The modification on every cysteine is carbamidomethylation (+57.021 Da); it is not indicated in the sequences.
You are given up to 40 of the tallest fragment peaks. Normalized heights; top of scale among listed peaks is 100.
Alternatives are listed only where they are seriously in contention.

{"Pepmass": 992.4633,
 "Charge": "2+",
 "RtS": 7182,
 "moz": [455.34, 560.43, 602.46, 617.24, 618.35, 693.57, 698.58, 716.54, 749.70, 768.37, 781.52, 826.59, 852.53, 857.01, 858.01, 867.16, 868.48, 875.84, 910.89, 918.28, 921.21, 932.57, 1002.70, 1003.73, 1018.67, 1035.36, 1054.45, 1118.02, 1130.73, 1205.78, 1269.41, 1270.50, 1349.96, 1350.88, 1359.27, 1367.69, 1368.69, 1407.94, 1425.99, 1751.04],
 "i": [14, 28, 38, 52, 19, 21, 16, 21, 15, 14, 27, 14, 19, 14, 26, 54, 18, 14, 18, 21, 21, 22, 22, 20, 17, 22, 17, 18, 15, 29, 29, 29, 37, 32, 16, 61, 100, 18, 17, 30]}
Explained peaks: 560.43 y5, 617.24 y6 +G, 867.16 y8 +SY, 1269.41 y12, 455.34 b4, 602.46 b5 +F, 1002.70 b9, 1367.69 b12 +DSY, 698.58 b6-NH3, 618.35 y6 iso1, 1270.50 y12 iso1
Candidate peptides:
1. LNINFIDTADSYGPEVSE (90%)
Formula: C87H130N20O33; Calculated monoisotopic mass: 1982.9109 Da; Error: +0.6 ppm; Explained intensity: 35%; Protein match: Uncharacterized oxidoreductase C215.11c (SPBC215.11c, O94315); Position in protein: 60-77; Protein's organism: Schizosaccharomyces pombe; Observed mass: 1982.912 Da

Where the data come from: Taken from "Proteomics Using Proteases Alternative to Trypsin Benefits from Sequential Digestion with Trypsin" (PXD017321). The biological material was derived from Schizosaccharomyces pombe OY26. Recorded for this sample: strain: oy26; material: whole cell lysate; extract: in-gel digest with GluC. Cleavage enzyme: Glu-C. Instrument and fragmentation method: LTQ Orbitrap Elite, CID. Fragment masses are of low resolution, good to about 0.5 m/z.